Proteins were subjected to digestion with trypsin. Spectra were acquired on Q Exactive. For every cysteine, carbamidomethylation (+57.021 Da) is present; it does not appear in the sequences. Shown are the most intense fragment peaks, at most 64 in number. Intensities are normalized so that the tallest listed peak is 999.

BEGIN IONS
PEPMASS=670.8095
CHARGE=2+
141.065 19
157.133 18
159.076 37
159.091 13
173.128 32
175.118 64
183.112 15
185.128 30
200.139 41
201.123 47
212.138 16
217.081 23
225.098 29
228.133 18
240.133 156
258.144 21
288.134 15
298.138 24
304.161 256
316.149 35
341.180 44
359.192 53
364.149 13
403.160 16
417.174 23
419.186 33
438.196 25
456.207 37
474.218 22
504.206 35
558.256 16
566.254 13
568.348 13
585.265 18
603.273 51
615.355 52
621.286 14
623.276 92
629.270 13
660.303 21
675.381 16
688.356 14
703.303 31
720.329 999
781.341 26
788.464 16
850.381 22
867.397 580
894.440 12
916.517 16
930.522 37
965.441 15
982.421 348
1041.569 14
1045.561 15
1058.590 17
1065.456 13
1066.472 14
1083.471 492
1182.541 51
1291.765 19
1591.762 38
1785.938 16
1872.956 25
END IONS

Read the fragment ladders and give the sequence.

In neutral form, the 2+ precursor at m/z 670.8095 has a mass of 1339.604 Da.

The y-ion series, read from the C-terminus, with a start of 19.018 (water plus a proton):
y1 175.118: +156.100 = R
y2 304.161: +129.043 = E
y3 419.186: +115.025 = D
y4 566.254: +147.068 = F
y5 623.276: +57.022 = G
y6 720.329: +97.053 = P
y7 867.397: +147.068 = F
y8 982.421: +115.024 = D
y9 1083.471: +101.050 = T
y10 1182.541: +99.070 = V
Step from the last y ion to MH+: 158.07 = a gap that may be A + S, or G + T (this step gives no order)

b series, read from the N-terminus, starting from a proton (1.007):
b2 159.076: +158.069 = a gap that may be A + S, or G + T (this step gives no order)
b3 258.144: +99.068 = V
b4 359.192: +101.048 = T
b5 474.218: +115.026 = D
b6 621.286: +147.068 = F

Putting the steps together: [gap 158.069]VTDFPGFDER. This is not a full sequence.

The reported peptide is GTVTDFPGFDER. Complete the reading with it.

158.069 Da is GT, whose residues add up to 158.069.
Total: 1339.604 Da calculated, 1339.604 Da from the precursor.

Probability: 99%
Annotation: 141.065 -> b2-H2O+, 159.076 -> b2+, 173.128 -> int. TV-CO, 175.118 -> y1+, 183.112 -> int. TV-H2O, 201.123 -> int. TV, 217.081 -> int. TD, 240.133 -> b3-H2O+, 258.144 -> b3+, 298.138 -> int. VTD-H2O, 304.161 -> y2+, 316.149 -> int. VTD, 341.180 -> b4-H2O+, 359.192 -> b4+, 364.149 -> int. TDF, 417.174 -> int. DFPG, 419.186 -> y3+, 456.207 -> b5-H2O+, 474.218 -> b5+, 566.254 -> y4+, 603.273 -> b6-H2O+, 621.286 -> b6+, 623.276 -> y5+, 703.303 -> y6-NH3+, 720.329 -> y6+, 867.397 -> y7+, 982.421 -> y8+, 1065.456 -> y9-H2O+, 1083.471 -> y9+, 1182.541 -> y10+